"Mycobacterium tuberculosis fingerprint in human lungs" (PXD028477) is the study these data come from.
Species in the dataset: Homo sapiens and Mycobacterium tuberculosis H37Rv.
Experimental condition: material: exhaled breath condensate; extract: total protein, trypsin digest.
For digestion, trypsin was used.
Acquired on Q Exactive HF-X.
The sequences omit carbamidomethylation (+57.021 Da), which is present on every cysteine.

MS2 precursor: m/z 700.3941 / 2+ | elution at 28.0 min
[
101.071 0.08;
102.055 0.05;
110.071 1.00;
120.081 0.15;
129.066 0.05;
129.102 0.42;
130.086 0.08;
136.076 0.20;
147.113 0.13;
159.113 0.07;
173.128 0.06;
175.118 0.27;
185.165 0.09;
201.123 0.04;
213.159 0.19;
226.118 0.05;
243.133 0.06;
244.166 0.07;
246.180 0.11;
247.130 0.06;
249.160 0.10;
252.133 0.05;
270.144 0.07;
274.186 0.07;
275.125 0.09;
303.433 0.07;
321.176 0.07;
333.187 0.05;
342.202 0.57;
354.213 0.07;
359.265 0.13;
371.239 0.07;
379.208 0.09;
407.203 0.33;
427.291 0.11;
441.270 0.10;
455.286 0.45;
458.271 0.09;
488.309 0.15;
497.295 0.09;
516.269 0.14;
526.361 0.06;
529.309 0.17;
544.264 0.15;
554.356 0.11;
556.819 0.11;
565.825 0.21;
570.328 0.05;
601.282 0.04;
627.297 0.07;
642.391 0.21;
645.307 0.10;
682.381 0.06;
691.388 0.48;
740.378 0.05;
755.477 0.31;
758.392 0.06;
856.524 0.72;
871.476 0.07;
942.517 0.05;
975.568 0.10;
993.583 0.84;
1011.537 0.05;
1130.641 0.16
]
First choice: (fo)-IQHHTLLASPVR
P(correct): 85%
Other contenders: something unlisted 15%
Formula: C62H102N20O17
Intensity explained: 62%
Bonds covered: 10 of 11
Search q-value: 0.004
Source protein: Alpha-2-macroglobulin (A2M, Q7SIH1)
Position in protein: 699-710
Taxon: Bos taurus
Order not shown by the fragments: I1-Q2
What each peak is: y1 at 175.118, y2 at 274.186, y3 at 371.239, y4 at 458.271, y5 at 529.309, y6 at 642.391, y7 at 755.477, y8 at 856.524, y9 at 993.583, y9²⁺ at 497.295, y10 at 1130.641, y10²⁺ at 565.825, b2 at 270.144, b3 at 407.203, b4 at 544.264, b5 at 645.307, b6 at 758.392, b7 at 871.476, b8 at 942.517, y3-NH3 at 354.213, y9-H2O at 975.568, y10-H2O²⁺ at 556.819, b2-H2O at 252.133, b5-H2O at 627.297, b6-H2O at 740.378, b9-H2O at 1011.537, a3 at 379.208, a4 at 516.269, prec-H2O²⁺ at 691.388, int. HH-CO at 247.130, int. HH at 275.125, imm Q at 101.071, imm H at 110.071